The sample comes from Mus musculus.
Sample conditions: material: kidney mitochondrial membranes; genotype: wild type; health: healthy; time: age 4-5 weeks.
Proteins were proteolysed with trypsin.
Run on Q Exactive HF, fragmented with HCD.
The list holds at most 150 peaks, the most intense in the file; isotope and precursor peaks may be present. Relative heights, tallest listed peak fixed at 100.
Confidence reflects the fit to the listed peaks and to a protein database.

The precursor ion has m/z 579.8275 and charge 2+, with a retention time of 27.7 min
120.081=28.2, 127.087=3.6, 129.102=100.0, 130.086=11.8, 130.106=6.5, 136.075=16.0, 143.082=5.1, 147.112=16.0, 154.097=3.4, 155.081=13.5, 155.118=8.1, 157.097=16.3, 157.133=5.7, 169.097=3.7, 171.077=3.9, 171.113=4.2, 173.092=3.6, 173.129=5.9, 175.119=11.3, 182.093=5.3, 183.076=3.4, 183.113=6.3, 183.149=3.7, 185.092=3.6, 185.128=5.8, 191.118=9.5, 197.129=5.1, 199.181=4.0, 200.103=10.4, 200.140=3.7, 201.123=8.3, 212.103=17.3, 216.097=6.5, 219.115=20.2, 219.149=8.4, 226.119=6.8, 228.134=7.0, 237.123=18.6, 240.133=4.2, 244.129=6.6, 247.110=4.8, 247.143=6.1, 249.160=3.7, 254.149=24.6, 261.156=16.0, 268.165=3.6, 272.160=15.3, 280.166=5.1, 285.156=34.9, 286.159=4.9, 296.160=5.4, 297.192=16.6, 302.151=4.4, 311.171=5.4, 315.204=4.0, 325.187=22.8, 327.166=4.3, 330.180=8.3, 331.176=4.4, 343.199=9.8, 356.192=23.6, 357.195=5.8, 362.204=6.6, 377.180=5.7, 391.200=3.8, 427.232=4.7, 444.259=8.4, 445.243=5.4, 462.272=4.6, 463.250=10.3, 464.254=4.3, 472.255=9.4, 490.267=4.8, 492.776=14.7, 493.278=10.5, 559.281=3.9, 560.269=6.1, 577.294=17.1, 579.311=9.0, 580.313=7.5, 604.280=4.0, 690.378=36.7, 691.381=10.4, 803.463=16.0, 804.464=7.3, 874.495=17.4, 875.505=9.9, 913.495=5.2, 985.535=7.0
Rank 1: GVQAILNTTNK
Match confidence: confident
Modifications: none | Chemical formula: C49H87N15O17 | Explained intensity: 51% | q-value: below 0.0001 | Source protein: Dehydrogenase/reductase SDR family member 1 (Dhrs1, Q99L04) | Residues: 96-106 | Protein's organism: Mus musculus | Measured neutral mass: 1157.640 Da | Termini: one end was not made by the enzyme | Order taken from the database: G1-V2
Labelled peaks: 147.11 [y1] | 261.16 [y2] | 362.20 [y3] | 463.25 [y4] | 577.29 [y5] | 690.38 [y6] | 803.46 [y7] | 874.50 [y8] | 157.10 [b2] | 285.16 [b3] | 356.19 [b4] | 130.09 [y1-NH3] | 244.13 [y2-NH3] | 445.24 [y4-H2O] | 559.28 [y5-H2O] | 560.27 [y5-NH3] | 985.54 [y9-NH3] | 492.78 [y9-H2O²⁺] | 129.10 [a2] | 157.13 [internal AI-CO] | 185.13 [internal AI] | 200.10 [internal QA] | 200.14 [internal VQ-CO] | 216.10 [internal NT] | 228.13 [internal VQ] | 130.11 [a2 isotope] | 286.16 [b3 isotope] | 357.20 [b4 isotope] | 464.25 [y4 isotope] | 493.28 [y9-H2O²⁺ isotope] | 691.38 [y6 isotope] | 804.46 [y7 isotope] | 875.51 [y8 isotope]